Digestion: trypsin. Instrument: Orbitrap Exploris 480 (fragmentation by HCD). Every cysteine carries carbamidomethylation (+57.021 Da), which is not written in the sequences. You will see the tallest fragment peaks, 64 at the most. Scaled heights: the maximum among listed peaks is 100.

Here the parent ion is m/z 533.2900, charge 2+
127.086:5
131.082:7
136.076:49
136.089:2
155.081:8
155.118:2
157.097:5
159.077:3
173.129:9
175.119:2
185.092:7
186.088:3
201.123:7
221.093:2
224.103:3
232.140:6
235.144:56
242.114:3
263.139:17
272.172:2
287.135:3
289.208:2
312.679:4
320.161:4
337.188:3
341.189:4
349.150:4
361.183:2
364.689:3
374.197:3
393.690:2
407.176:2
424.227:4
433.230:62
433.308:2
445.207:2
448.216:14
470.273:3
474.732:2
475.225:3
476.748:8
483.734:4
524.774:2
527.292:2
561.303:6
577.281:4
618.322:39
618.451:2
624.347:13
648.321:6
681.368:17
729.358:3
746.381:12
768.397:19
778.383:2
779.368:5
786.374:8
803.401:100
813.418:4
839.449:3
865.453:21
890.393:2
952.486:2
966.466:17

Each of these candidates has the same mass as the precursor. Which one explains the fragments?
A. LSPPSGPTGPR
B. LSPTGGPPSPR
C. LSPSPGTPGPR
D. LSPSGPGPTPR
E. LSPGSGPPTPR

Option D.

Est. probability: 0.99
Marked peaks:
433.230,y9(2+)
865.453,y9
768.397,y8
681.368,y7
624.347,y6
173.129,a2
476.748,y10(2+)
201.123,b2
341.189,y7(2+)
312.679,y6(2+)
224.103,int. PSG-H2O
242.114,int. PSG
470.273,y4
527.292,y5
175.119,y1
952.486,y10
272.172,y2
524.774,parent-NH3(2+)
Probable co-eluting peptide: VYGQGLSEGR, 2+, precursor 533.27. Ions: y2 232.140, b2 263.139, b3 320.161, y3 361.183, b4 448.216, y5 561.303, b6 618.322, y7 746.381, y8 803.401, y9 966.466